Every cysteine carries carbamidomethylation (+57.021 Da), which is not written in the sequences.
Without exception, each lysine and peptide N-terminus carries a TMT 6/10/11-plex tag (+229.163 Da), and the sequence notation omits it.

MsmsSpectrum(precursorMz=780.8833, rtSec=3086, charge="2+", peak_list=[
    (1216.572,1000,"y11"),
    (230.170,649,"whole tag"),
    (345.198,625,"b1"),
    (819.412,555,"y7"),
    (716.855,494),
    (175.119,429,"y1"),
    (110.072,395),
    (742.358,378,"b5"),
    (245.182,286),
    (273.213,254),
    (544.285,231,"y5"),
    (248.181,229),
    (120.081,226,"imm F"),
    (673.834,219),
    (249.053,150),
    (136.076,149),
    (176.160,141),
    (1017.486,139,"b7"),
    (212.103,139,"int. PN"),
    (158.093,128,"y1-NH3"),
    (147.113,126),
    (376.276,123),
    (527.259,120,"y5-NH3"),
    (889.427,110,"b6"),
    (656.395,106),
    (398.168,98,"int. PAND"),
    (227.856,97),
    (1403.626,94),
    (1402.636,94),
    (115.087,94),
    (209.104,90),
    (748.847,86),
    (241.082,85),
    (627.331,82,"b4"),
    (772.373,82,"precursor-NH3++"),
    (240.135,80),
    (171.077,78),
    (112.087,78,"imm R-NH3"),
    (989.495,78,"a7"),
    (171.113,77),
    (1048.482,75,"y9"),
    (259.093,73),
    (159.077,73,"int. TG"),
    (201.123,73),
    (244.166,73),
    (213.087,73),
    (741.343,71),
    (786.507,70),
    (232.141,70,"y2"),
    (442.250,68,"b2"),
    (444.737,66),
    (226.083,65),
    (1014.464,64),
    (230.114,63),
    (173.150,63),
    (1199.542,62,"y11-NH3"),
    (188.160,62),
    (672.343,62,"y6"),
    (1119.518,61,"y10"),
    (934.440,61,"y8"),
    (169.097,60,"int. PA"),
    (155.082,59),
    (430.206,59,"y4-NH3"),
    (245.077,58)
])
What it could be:
1) DPANDFQPNTGR	0.99
PTMs: only the fixed ones; Chemical formula: C63[13C]4H102N19[15N]O23; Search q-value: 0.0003; Species: Drosophila melanogaster; Measured neutral mass: 1559.752 Da; Termini: one end was not made by the enzyme; Order not shown by the fragments: P8-T10

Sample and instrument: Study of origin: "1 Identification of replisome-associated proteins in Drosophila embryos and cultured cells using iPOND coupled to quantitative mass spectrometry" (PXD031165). Species of origin: Drosophila melanogaster. Conditions of this sample: extract: iPOND streptavidin pull-down of EdU-labelled nascent chromatin; multiplexed conditions: EdU pulse and thymidine chase replicates. The proteins were cleaved with trypsin. Fragmentation = HCD.